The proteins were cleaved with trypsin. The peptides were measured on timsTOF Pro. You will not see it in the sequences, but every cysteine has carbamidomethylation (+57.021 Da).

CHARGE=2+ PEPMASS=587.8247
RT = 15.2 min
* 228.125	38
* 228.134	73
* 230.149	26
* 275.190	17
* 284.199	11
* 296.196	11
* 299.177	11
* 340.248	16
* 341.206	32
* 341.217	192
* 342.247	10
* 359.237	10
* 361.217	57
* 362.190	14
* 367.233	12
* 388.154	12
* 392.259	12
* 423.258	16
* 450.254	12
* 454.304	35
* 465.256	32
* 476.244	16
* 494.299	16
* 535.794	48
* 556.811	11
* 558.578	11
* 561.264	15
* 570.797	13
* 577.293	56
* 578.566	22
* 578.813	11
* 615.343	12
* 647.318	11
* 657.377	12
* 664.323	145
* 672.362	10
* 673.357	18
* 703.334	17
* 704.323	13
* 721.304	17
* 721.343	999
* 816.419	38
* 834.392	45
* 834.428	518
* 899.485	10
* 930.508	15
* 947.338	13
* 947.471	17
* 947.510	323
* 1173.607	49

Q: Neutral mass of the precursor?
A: Using (m/z − 1.00728) × 2, the mass is 1173.635 Da.

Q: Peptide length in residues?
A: The peptide is 11 residues long.

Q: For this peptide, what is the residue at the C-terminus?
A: Arginine, i.e. R.

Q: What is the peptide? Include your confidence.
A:
- NILLGSTDSVR (99%)

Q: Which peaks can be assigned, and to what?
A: b2 (228.13), b3 (341.22), y3 (361.22), b4 (454.30), y9-H2O++ (465.26), y4 (476.24), b5-NH3 (494.30), y5 (577.29), p-H2O++ (578.81), y6 (664.32), y7-H2O (703.33), y7-NH3 (704.32), y7 (721.34), y8-H2O (816.42), y8 (834.43), y9 (947.51)

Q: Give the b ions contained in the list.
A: b2, b3 and b4.

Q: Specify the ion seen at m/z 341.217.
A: m/z 341.217 is labelled b3, which refers to the first 3 residues (NIL), charge 1+.